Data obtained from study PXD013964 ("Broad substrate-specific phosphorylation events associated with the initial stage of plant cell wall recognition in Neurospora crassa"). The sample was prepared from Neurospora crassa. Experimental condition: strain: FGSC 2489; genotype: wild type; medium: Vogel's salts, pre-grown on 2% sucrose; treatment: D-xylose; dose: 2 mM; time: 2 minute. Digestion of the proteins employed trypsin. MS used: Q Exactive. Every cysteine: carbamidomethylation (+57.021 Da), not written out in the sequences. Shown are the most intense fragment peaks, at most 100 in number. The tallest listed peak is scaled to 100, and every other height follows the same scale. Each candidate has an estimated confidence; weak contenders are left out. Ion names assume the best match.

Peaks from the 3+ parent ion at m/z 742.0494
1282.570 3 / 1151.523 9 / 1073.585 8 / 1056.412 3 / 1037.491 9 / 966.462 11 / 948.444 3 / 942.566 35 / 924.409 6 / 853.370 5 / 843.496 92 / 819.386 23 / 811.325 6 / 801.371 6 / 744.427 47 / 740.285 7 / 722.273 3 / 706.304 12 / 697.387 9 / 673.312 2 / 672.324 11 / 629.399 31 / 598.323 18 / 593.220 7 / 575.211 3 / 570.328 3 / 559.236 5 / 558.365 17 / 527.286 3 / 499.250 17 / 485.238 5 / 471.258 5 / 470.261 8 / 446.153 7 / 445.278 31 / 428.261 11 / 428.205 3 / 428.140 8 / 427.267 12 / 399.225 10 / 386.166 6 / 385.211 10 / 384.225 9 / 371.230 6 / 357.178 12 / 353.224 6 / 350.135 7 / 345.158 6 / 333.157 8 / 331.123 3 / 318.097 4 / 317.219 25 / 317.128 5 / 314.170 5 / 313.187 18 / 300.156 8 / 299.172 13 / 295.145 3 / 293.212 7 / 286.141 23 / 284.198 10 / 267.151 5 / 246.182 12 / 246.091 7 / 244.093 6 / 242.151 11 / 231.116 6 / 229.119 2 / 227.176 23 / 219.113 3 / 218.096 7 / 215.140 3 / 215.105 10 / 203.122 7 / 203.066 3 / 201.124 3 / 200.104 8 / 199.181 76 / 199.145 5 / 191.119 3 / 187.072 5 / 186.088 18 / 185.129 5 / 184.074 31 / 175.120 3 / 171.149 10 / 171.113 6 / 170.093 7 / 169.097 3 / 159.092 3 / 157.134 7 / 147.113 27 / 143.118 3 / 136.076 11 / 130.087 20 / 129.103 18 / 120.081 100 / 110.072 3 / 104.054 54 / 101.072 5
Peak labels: 120.081 [immonium F], 843.496 [y8], 199.181 [a2], 104.054 [immonium M], 744.427 [y7], 942.566 [y9], 445.278 [y4], 629.399 [y6], 147.113 [y1], 317.219 [y3], 286.141 [int VDA], 227.176 [b2], 819.386 [b8], 130.087 [y1-NH3], 313.187 [int AIQ], 129.103 [y1-H2O], 186.088 [int AN], 558.365 [y5], 299.172 [int QAV], 357.178 [int IGAD], 427.267 [y4-H2O], 246.182 [y2], 242.151 [int IQ], 966.462 [b9], 672.324 [b7], 171.149 [int VV-CO], 215.105 [int VD], 284.198 [b3], 385.211 [int VVDA], 399.225 [int VDAI], 1037.491 [b10], 384.225 [int AIQA], 200.104 [int QA], 470.261 [b5], 300.156 [int DAI], 333.157 [int FAN], 203.122 [int MV-CO], 350.135 [int SDF], 157.134 [int AI-CO], 246.091 [int NM], 218.096 [int NM-CO], 231.116 [int MV], 171.113 [int IG], 345.158 [int NMV], 801.371 [b8-H2O], 244.093 [int GAD], 185.129 [int AI], 267.151 [int FF-CO], 199.145 [int VV], 317.128 [int ANM], 187.072 [int AD], 314.170 [int VVD], 101.072 [immonium Q], 1282.570 [b12], 295.145 [int FF], 203.066 [int DS], 143.118 [int IG-CO], 191.119 [int FA-CO], 948.444 [b9-H2O], 219.113 [int FA], 331.123 [int GADS]
Hits:
- IIGADSDFFANMVVDAIQAVK (0.99)
Modified residues: none; Theoretical neutral mass: 2223.1246 Da; Precursor error: +0.8 ppm; Source protein: T-complex protein 1 subunit alpha (NCU04448, Q7RWB8); Position in protein: 168-188; Precursor neutral mass: 2223.126 Da